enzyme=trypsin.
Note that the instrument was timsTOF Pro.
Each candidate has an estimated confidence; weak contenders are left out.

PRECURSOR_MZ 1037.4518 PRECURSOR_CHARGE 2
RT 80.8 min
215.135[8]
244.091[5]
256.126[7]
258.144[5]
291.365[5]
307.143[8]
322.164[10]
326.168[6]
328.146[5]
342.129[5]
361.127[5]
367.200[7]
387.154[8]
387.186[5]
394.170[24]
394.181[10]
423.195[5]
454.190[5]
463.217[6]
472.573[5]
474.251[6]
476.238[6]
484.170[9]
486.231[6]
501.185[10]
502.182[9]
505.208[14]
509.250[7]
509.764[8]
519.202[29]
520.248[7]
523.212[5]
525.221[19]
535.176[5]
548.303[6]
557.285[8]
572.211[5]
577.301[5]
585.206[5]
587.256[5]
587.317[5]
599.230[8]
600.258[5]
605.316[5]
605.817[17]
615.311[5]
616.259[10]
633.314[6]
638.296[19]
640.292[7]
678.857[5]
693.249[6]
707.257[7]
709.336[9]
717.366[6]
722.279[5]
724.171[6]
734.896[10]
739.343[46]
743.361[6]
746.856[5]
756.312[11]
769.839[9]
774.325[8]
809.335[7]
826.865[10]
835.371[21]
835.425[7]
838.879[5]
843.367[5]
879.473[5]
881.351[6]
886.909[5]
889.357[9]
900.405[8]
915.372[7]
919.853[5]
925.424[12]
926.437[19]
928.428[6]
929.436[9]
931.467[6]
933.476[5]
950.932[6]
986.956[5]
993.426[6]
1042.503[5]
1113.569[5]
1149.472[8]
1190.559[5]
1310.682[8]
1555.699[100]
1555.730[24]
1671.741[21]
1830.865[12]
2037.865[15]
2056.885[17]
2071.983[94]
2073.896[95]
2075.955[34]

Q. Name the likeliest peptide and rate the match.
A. SSTENPGTDM[Oxidation]IWTLMSC[Carbamidomethyl]K
Reliability: 0.99
Close rivals: none in contention

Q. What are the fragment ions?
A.
m/z 307.143: y2
m/z 387.154: b4-H2O
m/z 394.181: y3
m/z 501.185: b5-H2O
m/z 502.182: b5-NH3
m/z 519.202: b5
m/z 525.221: y4
m/z 599.230: b6-NH3
m/z 616.259: b6
m/z 638.296: y5
m/z 739.343: y6
m/z 756.312: b8-H2O
m/z 769.839: y13-NH3++
m/z 774.325: b8
m/z 826.865: y14-NH3++
m/z 835.371: y14++
m/z 889.357: b9
m/z 925.424: y7
m/z 1149.472: b11
m/z 1555.699: y13
m/z 2073.896: precursor

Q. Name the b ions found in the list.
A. b5, b6, b8, b9 and b11.